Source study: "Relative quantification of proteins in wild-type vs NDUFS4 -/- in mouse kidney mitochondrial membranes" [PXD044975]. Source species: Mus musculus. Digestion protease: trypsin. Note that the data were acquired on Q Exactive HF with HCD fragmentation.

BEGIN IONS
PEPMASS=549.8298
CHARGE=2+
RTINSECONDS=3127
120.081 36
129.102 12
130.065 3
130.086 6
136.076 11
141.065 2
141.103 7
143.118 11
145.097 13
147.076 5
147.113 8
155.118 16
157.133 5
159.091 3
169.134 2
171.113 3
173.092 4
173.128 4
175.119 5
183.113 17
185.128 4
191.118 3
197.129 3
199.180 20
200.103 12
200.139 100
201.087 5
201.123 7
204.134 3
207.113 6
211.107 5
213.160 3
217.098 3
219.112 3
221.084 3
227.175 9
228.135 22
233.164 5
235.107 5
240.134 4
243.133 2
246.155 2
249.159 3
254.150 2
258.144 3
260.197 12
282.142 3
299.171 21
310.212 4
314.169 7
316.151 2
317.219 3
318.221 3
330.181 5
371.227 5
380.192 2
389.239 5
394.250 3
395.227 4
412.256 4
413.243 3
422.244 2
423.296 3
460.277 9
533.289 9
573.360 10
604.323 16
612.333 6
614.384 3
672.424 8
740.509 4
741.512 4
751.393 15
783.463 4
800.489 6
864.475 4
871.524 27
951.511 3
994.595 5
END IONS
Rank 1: NIAQVLAELK, probability 0.99
Monoisotopic mass: 1097.6445 Da
Matched intensity: 44%
Bonds covered: 8 of 9
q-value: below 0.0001
Observed mass: 1097.645 Da
Order not shown by the fragments: N1-I2
Peak assignments: a2+ (200.139), y8+ (871.524), b2+ (228.135), b3+ (299.171), y1-H2O+ (129.102), y2+ (260.197), y5+ (573.360), y4+ (460.277), y6+ (672.424), y1+ (147.113), int. LAE (314.169), y1-NH3+ (130.086), y7+ (800.489), y3-H2O+ (371.227), y3+ (389.239), b2-NH3+ (211.107), int. IAQV (412.256), y7-NH3+ (783.463), b3-NH3+ (282.142), int. VLAE (413.243)